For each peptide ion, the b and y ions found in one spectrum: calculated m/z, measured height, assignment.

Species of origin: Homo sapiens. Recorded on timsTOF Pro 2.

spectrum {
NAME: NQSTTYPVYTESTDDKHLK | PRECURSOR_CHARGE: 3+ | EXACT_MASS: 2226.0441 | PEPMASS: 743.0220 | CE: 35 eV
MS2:
{243.1088, 0.36} [b2] {330.1408, 0.50} [b3]
{397.2558, 0.96} [y3] {472.2458, 0.85} [y8++]
{525.3508, 0.51} [y4] {532.2361, 0.55} [b5]
{587.2910, 0.77} [y10++] {640.3777, 0.46} [y5]
{668.8226, 0.73} [y11++] {695.2995, 0.49} [b6]
{755.4046, 0.26} [y6] {766.8832, 0.89} [y13++]
{848.4149, 1.00} [y14++] {856.4523, 0.41} [y7]
{891.4207, 0.27} [b8] {898.9387, 0.81} [y15++]
{943.4843, 0.66} [y8] {949.4625, 0.71} [y16++]
{984.4345, 0.20} [b17++] {992.9786, 0.69} [y17++]
{1072.5270, 0.12} [y9] {1173.5746, 0.42} [y10]
{1336.6379, 0.62} [y11]
}

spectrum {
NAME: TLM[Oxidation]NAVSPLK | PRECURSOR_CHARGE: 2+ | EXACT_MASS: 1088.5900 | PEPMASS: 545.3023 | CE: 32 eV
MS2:
{215.1390, 0.30} [b2] {260.1969, 0.53} [y2]
{357.2496, 0.55} [y3] {444.2816, 0.31} [y4]
{476.2173, 0.74} [b4] {543.3501, 0.59} [y5]
{547.2545, 0.97} [b5] {614.3872, 0.66} [y6]
{728.4301, 1.00} [y7] {733.3549, 0.27} [b7]
{875.4655, 0.52} [y8]
}

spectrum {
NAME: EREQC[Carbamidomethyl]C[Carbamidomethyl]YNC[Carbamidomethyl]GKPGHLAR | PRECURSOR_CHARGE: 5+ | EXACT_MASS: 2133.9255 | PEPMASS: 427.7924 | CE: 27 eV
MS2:
{325.6903, 0.84} [y6++] {352.1451, 0.41} [b5++]
{389.7378, 0.17} [y7++] {415.1936, 0.17} [b3]
{418.2485, 0.74} [y8++] {496.2990, 0.53} [y4]
{498.2638, 0.44} [y9++] {543.2521, 0.52} [b4]
{553.3205, 0.35} [y5] {555.2853, 0.50} [y10++]
{650.3733, 1.00} [y6] {703.2828, 0.34} [b5]
{778.4683, 0.20} [y7] {835.4897, 0.62} [y8]
{995.5203, 0.32} [y9]
}

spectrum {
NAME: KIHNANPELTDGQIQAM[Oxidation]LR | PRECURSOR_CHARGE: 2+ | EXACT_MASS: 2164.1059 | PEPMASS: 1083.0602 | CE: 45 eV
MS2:
{493.2881, 0.57} [b4] {506.2755, 0.65} [y4]
{564.3253, 0.52} [b5] {634.3341, 0.66} [y5]
{678.3682, 1.00} [b6] {747.4182, 0.84} [y6]
{875.4767, 0.36} [y7] {932.4982, 0.30} [y8]
{1047.5251, 0.57} [y9] {1118.5953, 0.42} [b10]
{1148.5729, 0.51} [y10] {1233.6222, 0.31} [b11]
}

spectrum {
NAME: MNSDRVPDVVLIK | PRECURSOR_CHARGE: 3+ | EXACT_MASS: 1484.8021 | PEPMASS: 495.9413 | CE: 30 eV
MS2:
{246.0907, 0.72} [b2] {260.1969, 0.78} [y2]
{373.2809, 0.74} [y3] {472.3493, 0.48} [y4]
{557.2715, 0.75} [b10++] {571.4178, 0.37} [y5]
{604.2508, 0.52} [b5] {620.8666, 0.81} [y11++]
{677.8881, 0.73} [y12++] {703.3192, 0.59} [b6]
{783.4975, 1.00} [y7] {915.3989, 0.91} [b8]
{1113.5358, 0.37} [b10]
}

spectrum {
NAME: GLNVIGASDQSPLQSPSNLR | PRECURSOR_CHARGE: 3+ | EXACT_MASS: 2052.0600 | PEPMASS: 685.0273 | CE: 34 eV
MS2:
{384.2242, 0.54} [b4] {402.2459, 0.45} [y3]
{554.3297, 0.36} [b6] {586.3307, 0.60} [y5]
{673.3628, 1.00} [y6] {712.3988, 0.42} [b8]
{801.4213, 0.51} [y7] {827.4258, 0.39} [b9]
{914.5054, 0.26} [y8] {955.4843, 0.28} [b10]
{1011.5582, 0.51} [y9] {1098.5902, 0.20} [y10]
}